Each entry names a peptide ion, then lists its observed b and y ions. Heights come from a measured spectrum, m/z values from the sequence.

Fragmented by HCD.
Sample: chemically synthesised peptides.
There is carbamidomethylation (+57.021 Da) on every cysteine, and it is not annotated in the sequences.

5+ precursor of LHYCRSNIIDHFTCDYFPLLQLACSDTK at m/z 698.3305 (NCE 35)
147.113|33.7 (y1);
248.160|47.3 (y2);
251.150|45.1 (b2);
341.147|6.5 (y6 2+);
363.187|11.1 (y3);
397.689|10.4 (y7 2+);
414.214|9.0 (b3);
450.219|27.9 (y4);
518.261|49.0 (y9 2+);
522.756|7.9 (b8 2+);
610.250|51.8 (y5);
636.811|9.0 (b10 2+);
644.954|93.6 (b15 3+);
681.287|100.0 (y6);
705.341|22.0 (b11 2+);
778.875|14.8 (b12 2+);
794.371|72.8 (y7);
829.399|10.2 (b13 2+);
922.430|37.6 (y8);
966.928|84.6 (b15 2+);
1035.514|61.5 (y9);
1048.459|72.3 (b16 2+);
1108.511|24.0 (y18 2+);
1121.994|32.9 (b17 2+);
1157.588|9.5 (b9);
1272.615|12.7 (b10)

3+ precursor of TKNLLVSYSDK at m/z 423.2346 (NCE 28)
147.113|12.2 (y1);
229.142|1.3 (b4 2+);
230.150|6.8 (b2);
256.621|2.3 (y4 2+);
262.140|16.2 (y2);
285.684|3.9 (b5 2+);
300.137|5.4 (y5 2+);
335.218|0.5 (b6 2+);
344.193|6.4 (b3);
349.172|47.6 (y3);
349.671|3.2 (y6 2+);
378.734|0.7 (b7 2+);
406.213|0.2 (y7 2+);
457.277|43.9 (b4);
512.235|27.7 (y4);
570.361|38.3 (b5);
583.824|0.8 (y10 2+);
599.267|100.0 (y5);
669.429|2.9 (b6);
698.336|46.9 (y6);
756.461|0.6 (b7);
811.420|1.0 (y7)

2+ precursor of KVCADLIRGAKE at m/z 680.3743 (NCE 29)
148.060|25.6 (y1);
228.171|20.8 (b2);
276.155|14.7 (y2);
388.201|9.9 (b3);
560.315|11.8 (y5);
566.793|51.0 (y10 2+);
574.265|15.5 (b5);
606.848|100.0 (b11 2+);
616.327|33.4 (y11 2+);
786.483|23.2 (y7);
800.433|8.7 (b7);
901.510|18.4 (y8);
972.547|30.8 (y9);
1084.593|30.3 (b10);
1132.578|94.4 (y10)

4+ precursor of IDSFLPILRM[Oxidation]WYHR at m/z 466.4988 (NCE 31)
175.119|11.2 (y1);
229.118|12.0 (b2);
312.178|3.0 (y2);
316.150|3.7 (b3);
429.897|15.3 (y9 3+);
463.219|3.0 (b4);
475.241|1.0 (y3);
482.732|1.1 (y6 2+);
539.274|13.0 (y7 2+);
595.816|12.6 (y8 2+);
644.343|100.0 (y9 2+);
661.320|1.0 (y4);
700.885|23.4 (y10 2+);
774.419|9.3 (y11 2+)

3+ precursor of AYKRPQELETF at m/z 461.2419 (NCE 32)
166.086|100.0 (y1);
235.108|4.3 (b2);
267.134|7.3 (y2);
372.711|1.0 (b6 2+);
437.233|7.4 (b7 2+);
493.775|9.1 (b8 2+);
519.304|3.1 (b4);
558.296|4.7 (b9 2+);
608.820|1.7 (b10 2+);
744.415|3.1 (b6);
873.458|8.5 (b7);
986.542|2.2 (b8);
1115.584|2.0 (b9)

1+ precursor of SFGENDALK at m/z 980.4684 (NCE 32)
147.113|15.4 (y1);
260.197|15.5 (y2);
331.234|100.0 (y3);
421.172|12.5 (b4);
446.261|42.3 (y4);
560.304|66.6 (y5);
650.242|25.1 (b6);
721.279|37.0 (b7);
746.368|44.3 (y7);
834.363|22.1 (b8)

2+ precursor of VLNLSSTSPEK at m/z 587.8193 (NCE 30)
147.113|3.0 (y1);
213.160|38.5 (b2);
276.155|1.2 (y2);
327.203|40.1 (b3);
373.208|25.0 (y3);
440.287|4.0 (b4);
460.240|8.9 (y4);
481.743|1.4 (y9 2+);
527.319|0.6 (b5);
538.285|2.4 (y10 2+);
561.288|7.2 (y5);
648.320|24.5 (y6);
735.352|80.7 (y7);
848.436|35.2 (y8);
962.479|100.0 (y9);
1075.563|10.8 (y10)

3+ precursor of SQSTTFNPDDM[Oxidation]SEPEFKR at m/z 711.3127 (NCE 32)
175.119|21.2 (y1);
216.098|100.0 (b2);
338.692|5.8 (y5 2+);
450.282|15.3 (y3);
577.761|9.0 (y9 2+);
635.274|6.9 (y10 2+);
652.294|23.1 (b6);
676.378|88.3 (y5);
683.801|97.9 (y11 2+);
740.822|21.8 (y12 2+);
805.420|7.4 (y6);
814.357|7.3 (y13 2+);
864.880|6.1 (y14 2+);
892.452|26.3 (y7);
958.920|21.7 (y16 2+);
1039.488|6.2 (y8);
1366.594|43.0 (y11)

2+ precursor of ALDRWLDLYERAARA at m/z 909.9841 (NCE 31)
185.128|13.7 (b2);
317.193|5.3 (y3);
388.230|11.7 (y4);
456.257|27.2 (b4);
475.264|18.2 (y8 2+);
544.331|18.7 (y5);
642.336|4.2 (b5);
682.359|4.5 (y11 2+);
716.373|23.0 (b11 2+);
751.891|45.8 (b12 2+);
755.420|5.9 (b6);
760.410|47.0 (y12 2+);
787.410|5.6 (b13 2+);
817.924|4.8 (y13 2+);
836.437|7.8 (y7);
865.460|82.6 (b14 2+);
870.447|100.0 (b7);
874.466|17.9 (y14 2+)

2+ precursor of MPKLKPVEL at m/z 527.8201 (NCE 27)
229.101|8.0 (b2);
261.145|8.2 (y2);
357.195|7.9 (b3);
360.213|0.7 (y3);
397.751|4.5 (b7 2+);
413.773|44.2 (y7 2+);
457.266|18.4 (y4);
462.300|100.0 (y8 2+);
470.280|12.0 (b4);
585.361|11.2 (y5);
598.375|8.4 (b5);
695.427|4.3 (b6);
698.445|17.8 (y6);
794.496|16.1 (b7);
826.540|23.6 (y7);
923.592|33.2 (y8)

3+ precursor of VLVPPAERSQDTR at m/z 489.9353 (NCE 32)
175.119|4.3 (y1);
213.160|48.1 (b2);
276.167|73.5 (y2);
312.228|3.0 (b3);
381.696|1.0 (y6 2+);
391.194|0.5 (y3);
446.218|0.5 (y7 2+);
481.736|3.2 (y8 2+);
519.252|0.5 (y4);
530.263|37.5 (y9 2+);
578.789|100.0 (y10 2+);
606.284|1.0 (y5);
628.323|43.8 (y11 2+);
684.865|8.2 (y12 2+);
962.465|0.4 (y8);
1059.518|0.5 (y9)

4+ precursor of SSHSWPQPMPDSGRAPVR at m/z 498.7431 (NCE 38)
175.071|1.6 (b2);
175.119|52.5 (y1);
186.124|2.5 (y3 2+);
274.187|2.2 (y2);
293.124|5.6 (b5 2+);
312.130|9.0 (b3);
341.651|15.5 (b6 2+);
371.240|8.5 (y3);
371.720|72.4 (y7 2+);
399.162|25.0 (b4);
429.233|5.4 (y8 2+);
442.277|8.3 (y4);
454.206|2.1 (b8 2+);
477.759|90.0 (y9 2+);
543.280|20.2 (y10 2+);
585.242|21.3 (b5);
591.806|100.0 (y11 2+);
742.432|2.7 (y7);
810.353|3.4 (b7);
811.362|2.8 (b15 2+);
954.512|7.4 (y9)

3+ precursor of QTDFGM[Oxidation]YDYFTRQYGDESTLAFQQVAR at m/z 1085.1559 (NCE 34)
175.119|41.9 (y1);
230.114|30.5 (b2);
246.156|19.5 (y2);
345.140|27.5 (b3);
345.224|13.4 (y3);
473.283|15.8 (y4);
601.342|35.9 (y5);
748.410|61.2 (y6);
819.447|100.0 (y7);
932.531|49.7 (y8);
934.966|24.6 (y16 2+);
985.490|24.5 (y17 2+);
1033.579|28.3 (y9);
1059.024|15.6 (y18 2+);
1120.611|53.4 (y10);
1140.556|76.7 (y19 2+);
1198.069|18.3 (y20 2+);
1249.654|54.0 (y11);
1279.601|35.2 (y21 2+);
1421.702|36.3 (y13);
1584.765|15.4 (y14);
1712.824|10.3 (y15)

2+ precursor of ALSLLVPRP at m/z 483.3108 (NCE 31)
185.128|31.2 (b2);
272.160|20.4 (b3);
369.224|50.0 (y3);
468.293|65.6 (y4);
581.377|89.0 (y5);
694.450|26.4 (b7);
694.461|26.4 (y6);
781.493|100.0 (y7)